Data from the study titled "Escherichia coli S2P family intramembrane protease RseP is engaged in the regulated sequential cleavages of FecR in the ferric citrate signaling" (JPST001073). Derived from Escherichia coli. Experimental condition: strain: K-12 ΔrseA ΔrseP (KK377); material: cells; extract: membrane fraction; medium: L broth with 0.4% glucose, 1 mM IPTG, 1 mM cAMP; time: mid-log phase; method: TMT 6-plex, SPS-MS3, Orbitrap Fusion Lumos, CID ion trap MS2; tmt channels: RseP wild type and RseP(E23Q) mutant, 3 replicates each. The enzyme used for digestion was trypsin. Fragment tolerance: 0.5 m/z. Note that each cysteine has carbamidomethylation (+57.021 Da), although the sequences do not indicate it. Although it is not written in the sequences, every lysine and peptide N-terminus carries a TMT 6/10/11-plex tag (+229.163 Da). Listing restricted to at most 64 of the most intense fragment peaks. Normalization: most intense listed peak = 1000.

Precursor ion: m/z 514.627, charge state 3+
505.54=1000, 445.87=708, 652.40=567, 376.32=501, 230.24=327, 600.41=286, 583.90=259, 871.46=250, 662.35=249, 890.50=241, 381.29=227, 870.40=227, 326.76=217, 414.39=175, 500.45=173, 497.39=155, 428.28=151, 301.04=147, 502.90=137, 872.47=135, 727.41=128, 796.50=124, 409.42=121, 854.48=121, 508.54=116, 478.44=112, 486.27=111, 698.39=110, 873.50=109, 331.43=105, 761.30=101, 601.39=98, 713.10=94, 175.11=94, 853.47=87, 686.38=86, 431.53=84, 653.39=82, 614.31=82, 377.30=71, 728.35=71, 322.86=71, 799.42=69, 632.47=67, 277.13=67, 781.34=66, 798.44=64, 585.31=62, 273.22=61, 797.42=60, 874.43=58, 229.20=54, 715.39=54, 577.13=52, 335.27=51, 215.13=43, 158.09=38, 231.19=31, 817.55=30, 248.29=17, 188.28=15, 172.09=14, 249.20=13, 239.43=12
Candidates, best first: {"VVSM[Oxidation]VEFEK": "very strong, 99%"}
Share of listed intensity explained: 49%
Bond coverage: 5 of 8
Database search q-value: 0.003
Protein match: ATP-dependent zinc metalloprotease FtsH (ftsH, Q8X9L0)
Protein positions: 379-387
Measured neutral mass: 1540.859 Da
Identified fragments: 376.32 [y1] | 652.40 [y3] | 326.76 [y3++] | 781.34 [y4] | 428.28 [b2] | 662.35 [b4] | 381.29 [b5++] | 890.50 [b6] | 445.87 [b6++] | 583.90 [b8++] | 497.39 [b3-H2O] | 322.86 [b4-H2O++] | 505.54 [y2 or y6-H2O++] | 377.30 [y1 13C] | 653.39 [y3 13C]